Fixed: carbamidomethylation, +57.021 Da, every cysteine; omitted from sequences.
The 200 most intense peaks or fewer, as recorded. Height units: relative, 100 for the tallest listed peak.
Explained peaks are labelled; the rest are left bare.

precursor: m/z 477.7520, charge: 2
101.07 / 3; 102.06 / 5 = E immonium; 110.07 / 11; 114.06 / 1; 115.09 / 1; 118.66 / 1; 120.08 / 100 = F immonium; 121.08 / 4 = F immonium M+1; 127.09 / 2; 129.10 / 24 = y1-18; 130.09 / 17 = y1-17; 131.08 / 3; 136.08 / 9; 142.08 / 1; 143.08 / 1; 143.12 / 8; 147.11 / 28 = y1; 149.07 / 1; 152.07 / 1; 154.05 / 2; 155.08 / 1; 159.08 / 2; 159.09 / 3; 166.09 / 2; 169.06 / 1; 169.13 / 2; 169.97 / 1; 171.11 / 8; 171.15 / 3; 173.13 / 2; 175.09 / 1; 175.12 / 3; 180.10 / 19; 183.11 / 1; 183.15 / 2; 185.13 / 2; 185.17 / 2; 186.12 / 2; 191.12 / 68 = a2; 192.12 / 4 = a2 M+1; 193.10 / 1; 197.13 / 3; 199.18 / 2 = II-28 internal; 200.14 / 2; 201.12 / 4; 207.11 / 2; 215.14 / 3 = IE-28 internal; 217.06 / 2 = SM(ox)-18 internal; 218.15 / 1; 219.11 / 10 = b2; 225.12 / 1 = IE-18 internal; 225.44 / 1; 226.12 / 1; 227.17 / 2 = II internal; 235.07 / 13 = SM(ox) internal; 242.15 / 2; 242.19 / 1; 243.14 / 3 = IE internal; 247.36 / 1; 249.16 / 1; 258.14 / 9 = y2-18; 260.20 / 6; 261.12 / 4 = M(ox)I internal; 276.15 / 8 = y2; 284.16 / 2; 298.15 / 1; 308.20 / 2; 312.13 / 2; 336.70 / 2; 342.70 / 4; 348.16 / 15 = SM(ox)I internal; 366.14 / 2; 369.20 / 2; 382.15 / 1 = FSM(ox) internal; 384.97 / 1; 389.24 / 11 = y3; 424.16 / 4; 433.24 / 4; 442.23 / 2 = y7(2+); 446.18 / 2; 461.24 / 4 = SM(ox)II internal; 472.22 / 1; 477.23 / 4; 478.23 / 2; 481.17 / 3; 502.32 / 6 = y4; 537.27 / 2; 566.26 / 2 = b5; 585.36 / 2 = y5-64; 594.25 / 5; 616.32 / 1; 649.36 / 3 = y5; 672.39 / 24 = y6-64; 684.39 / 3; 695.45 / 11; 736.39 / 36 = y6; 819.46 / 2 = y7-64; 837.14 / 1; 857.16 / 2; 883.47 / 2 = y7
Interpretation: AFSM(ox)IIEK - 99%
Elemental formula: C43H71N9O13S
Error: +0.3 ppm
Cleavages seen: 7 of 7
From protein: Pcbp2 protein (pcbp2, Q7ZVK5)
Species: Danio rerio
Precursor neutral mass: 953.489 Da
Order not fixed by the main ion series: none

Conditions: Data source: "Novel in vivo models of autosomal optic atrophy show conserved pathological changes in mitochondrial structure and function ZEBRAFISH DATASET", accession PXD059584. The sample was obtained from Danio rerio. The sample: material: larval heads. Peptides were produced with trypsin as the protease. What were the spectra measured on? Q Exactive. These are deconvoluted peaks, so an ion of higher charge, the precursor included, can appear at its 1+ m/z.